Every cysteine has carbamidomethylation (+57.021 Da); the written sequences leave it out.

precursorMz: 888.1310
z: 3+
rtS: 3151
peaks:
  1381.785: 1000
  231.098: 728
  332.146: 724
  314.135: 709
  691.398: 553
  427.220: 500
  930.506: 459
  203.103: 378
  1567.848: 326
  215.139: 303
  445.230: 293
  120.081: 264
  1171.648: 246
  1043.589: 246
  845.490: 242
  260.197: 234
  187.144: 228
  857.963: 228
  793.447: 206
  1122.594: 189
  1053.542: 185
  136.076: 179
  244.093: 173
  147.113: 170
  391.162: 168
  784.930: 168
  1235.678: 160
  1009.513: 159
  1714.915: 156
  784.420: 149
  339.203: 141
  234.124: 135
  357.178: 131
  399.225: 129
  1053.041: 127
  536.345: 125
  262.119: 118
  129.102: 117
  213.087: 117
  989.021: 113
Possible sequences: {"TETLIENFFGEPIQLHQEYLLK": 0.99}
Elemental formula: C124H188N28O37; Precursor mass error: +0.8 ppm; Explained intensity: 88%; Bond coverage: 15 of 21; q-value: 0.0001; Neutral mass: 2661.371 Da; Residues the ladder does not order: T1-E2, E6-F8, G10-E11, P12-I13, Q17-E18
Fragment ions: imm(F) = 120.08, y(1)-H2O = 129.10, imm(Y) = 136.08, y(1) = 147.11, y(3)²⁺ = 187.14, a(2) = 203.10, b(2)-H2O = 213.09, int(TL) = 215.14, b(2) = 231.10, int(NF-CO) = 234.12, int(EN) = 244.09, y(2) = 260.20, int(NF) = 262.12, b(3)-H2O = 314.14, b(3) = 332.15, int(PIQ) = 339.20, int(IEN) = 357.18, int(ENF) = 391.16, b(4)-H2O = 427.22, b(4) = 445.23, y(4) = 536.35, y(11)²⁺ = 691.40, y(6) = 793.45, y(14)²⁺ = 857.96, y(7) = 930.51, y(8) = 1043.59, y(17)²⁺ = 1053.04, y(17)²⁺ M+1 = 1053.54, y(9) = 1171.65, y(11) = 1381.79, y(13) = 1567.85, y(14) = 1714.92

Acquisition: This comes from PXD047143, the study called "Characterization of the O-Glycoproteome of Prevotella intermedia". The sample under study is from Prevotella intermedia ATCC 25611 = DSM 20706. Sample details: strain: ATCC 25611. The sample was digested using trypsin. Mass spectrometer used: Orbitrap Fusion Lumos.